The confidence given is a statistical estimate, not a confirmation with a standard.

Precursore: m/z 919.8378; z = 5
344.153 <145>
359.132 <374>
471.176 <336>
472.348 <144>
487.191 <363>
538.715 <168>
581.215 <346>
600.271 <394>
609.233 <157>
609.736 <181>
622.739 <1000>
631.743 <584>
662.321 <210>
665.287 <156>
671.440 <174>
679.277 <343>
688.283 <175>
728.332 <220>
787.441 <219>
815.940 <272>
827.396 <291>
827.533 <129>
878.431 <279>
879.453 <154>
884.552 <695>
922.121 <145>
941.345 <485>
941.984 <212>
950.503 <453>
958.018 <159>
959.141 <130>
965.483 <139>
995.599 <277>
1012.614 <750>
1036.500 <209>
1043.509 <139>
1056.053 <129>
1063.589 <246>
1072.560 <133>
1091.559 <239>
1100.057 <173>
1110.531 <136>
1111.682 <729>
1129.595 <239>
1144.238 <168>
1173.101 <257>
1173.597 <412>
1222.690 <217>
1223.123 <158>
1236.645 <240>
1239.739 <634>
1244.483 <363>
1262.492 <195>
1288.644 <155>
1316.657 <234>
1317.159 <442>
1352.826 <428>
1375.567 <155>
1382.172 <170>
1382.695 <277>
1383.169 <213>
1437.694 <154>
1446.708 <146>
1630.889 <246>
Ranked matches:
1. HMHFDGTDYGTLLSQQMGMVYALDHDPVENKIYFAHTALK picked at isotope +1 - 80%
2. HMHFDGTDYGTLLSQQ(deam)MGMVYALDHDPVENKIYFAHTALK - 5%
Protein: Pro-epidermal growth factor (EGF, P01133); Position in protein: 495-534; Protein's organism: Homo sapiens; Observed mass: 4594.153 Da (M+1 peak)
Explained peaks under the best match:
mz,ion
622.739,b11-18(2+)
631.743,b11(2+)
941.345,b8
950.503,y8
1317.159,y23(2+) iso1
1173.597,y20(2+) iso1
1244.483,b11-18
581.215,b10(2+)
679.277,b12-18(2+)
471.176,b8(2+)
815.940,y14(2+)
1173.101,y20(2+)
1630.889,y14
1063.589,y9
1091.559,y19(2+)
1316.657,y23(2+)
787.441,y7
941.984,y16(2+)
1262.492,b11
688.283,b12(2+)
1382.172,y24(2+)
1375.567,b12
1437.694,y25-17(2+)
344.153,int SQQ
1056.053,y18(2+)

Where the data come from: The biological material was derived from Homo sapiens. Conditions of this sample: material: urine; method: MStern blot, Q Exactive, 75 min gradient, DDA. Enzymatic digestion was performed using trypsin. The peptide ions were fragmented by HCD.